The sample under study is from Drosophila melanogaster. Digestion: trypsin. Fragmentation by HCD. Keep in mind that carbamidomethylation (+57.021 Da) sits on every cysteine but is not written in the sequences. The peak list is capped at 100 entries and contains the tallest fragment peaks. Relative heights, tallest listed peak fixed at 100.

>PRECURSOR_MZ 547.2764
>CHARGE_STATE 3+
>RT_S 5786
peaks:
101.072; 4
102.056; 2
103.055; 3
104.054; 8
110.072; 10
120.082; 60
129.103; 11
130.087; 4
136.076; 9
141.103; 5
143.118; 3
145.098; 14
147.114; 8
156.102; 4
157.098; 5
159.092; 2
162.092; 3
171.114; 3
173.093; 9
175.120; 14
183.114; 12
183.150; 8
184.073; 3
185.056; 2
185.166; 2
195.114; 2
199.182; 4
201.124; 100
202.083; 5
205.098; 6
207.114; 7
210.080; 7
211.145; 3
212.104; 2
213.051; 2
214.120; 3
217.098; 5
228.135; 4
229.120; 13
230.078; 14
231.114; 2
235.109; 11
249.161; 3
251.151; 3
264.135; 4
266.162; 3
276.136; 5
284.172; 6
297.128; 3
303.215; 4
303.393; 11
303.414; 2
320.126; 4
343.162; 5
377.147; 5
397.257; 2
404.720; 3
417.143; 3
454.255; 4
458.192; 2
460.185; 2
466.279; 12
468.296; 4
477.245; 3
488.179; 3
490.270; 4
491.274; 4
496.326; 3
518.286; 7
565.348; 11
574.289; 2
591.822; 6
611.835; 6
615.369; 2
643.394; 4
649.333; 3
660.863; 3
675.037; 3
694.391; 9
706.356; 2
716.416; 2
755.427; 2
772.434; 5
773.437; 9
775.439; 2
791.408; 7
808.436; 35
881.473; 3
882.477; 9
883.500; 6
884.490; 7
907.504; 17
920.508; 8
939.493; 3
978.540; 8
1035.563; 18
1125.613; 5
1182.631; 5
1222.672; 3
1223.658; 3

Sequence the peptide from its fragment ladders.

Precursor: m/z 547.2764; charge: 3+; neutral mass: 1638.807 Da.

The y-ion series, read from the C-terminus, with a start of 19.018 (water plus a proton):
y1 175.120: +156.102 = R
y2 303.215: +128.095 = K
y3 466.279: +163.064 = Y
y4 565.348: +99.069 = V
y5 694.391: +129.043 = E
y6 808.436: +114.045 = N
y7 907.504: +99.068 = V
y8 978.540: +71.036 = A
y9 1035.563: +57.023 = G
y10 1182.631: +147.068 = F
From the end of the y ladder to the whole peptide (MH+): 457.18 = an unread stretch

The b ions, taken from the N-terminus, build up from a proton (1.007):
b2 229.120: +228.113 = a gap that fits D + L/I, or E + V, or M + P (order open)
b3 343.162: +114.042 = N
b4 458.192: +115.030 = D

Sequence with mass gaps: {228.113}NDFGAVNEVYKR.

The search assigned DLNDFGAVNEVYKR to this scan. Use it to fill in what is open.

228.113 Da is DL, whose residues add up to 228.111.
Total: 1638.800 Da calculated, 1638.807 Da from the precursor.

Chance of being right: 99%
Peaks accounted for:
175.120  y1
303.215  y2
466.279  y3
565.348  y4
694.391  y5
808.436  y6
404.720  y6++
907.504  y7
454.255  y7++
978.540  y8
1035.563  y9
518.286  y9++
1182.631  y10
591.822  y10++
649.333  y11++
706.356  y12++
229.120  b2
343.162  b3
458.192  b4
791.408  y6-NH3
201.124  a2
143.118  int AV-CO
171.114  int AV
202.083  int ND-CO
205.098  int FG
214.120  int VN
228.135  int LN
230.078  int ND
276.136  int FGA
320.126  int DFG
377.147  int NDF
102.056  immonium E
120.082  immonium F
136.076  immonium Y